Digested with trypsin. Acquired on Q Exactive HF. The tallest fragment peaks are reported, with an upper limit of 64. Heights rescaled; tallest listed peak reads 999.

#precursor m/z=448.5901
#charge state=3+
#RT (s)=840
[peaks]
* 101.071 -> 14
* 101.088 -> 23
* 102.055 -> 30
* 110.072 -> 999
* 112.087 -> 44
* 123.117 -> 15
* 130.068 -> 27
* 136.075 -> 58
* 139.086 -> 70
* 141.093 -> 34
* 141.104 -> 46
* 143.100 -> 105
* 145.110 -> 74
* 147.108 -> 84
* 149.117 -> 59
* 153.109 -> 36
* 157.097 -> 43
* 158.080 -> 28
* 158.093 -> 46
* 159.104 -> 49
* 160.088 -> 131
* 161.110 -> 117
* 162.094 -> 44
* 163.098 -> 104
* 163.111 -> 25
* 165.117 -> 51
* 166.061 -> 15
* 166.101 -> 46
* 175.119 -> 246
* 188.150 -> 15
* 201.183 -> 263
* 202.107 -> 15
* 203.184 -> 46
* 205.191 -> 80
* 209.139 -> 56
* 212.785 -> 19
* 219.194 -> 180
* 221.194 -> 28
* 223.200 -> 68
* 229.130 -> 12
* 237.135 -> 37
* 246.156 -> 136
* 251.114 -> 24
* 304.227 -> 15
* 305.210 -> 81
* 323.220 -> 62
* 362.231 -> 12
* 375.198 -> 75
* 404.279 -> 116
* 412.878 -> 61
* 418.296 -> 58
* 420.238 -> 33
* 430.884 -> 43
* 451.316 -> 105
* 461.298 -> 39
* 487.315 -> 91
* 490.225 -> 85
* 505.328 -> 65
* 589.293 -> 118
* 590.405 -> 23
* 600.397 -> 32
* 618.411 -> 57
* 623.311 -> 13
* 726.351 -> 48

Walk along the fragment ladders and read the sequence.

Since the precursor at m/z 448.5901 has charge 3+, its neutral mass is 1342.748 Da.

Here is the y series, read from the C-terminus and starting from water plus a proton (19.018):
y1 175.119: +156.101 = R
y2 246.156: +71.037 = A
y3 375.198: +129.042 = E
y4 490.225: +115.027 = D
y5 589.293: +99.068 = V
y6 726.351: +137.058 = H
Between the last y ion and the whole peptide (MH+): 617.40 = a gap, not read here

The b series goes from the N-terminus, and its starting value is a proton (1.007):
b1 404.279: +403.272 = V with the terminal +304.21
b2 505.328: +101.049 = T
b3 618.411: +113.083 = L/I

The spectrum is assigned to (+304.21)-VTLHVDEAR, calculated mass 1342.751 Da. The mass differences alone cannot distinguish L from I.

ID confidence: firm, 99%
Interpreted peaks: 102.055 = imm(E), 110.072 = imm(H), 112.087 = imm(R-NH3), 158.093 = y1-NH3, 175.119 = y1, 209.139 = internal HV-CO, 229.130 = y2-NH3, 237.135 = internal HV, 246.156 = y2, 305.210 = cleaved tag, 375.198 = y3, 404.279 = b1, 487.315 = b2-H2O, 490.225 = y4, 505.328 = b2, 589.293 = y5, 600.397 = b3-H2O, 618.411 = b3, 726.351 = y6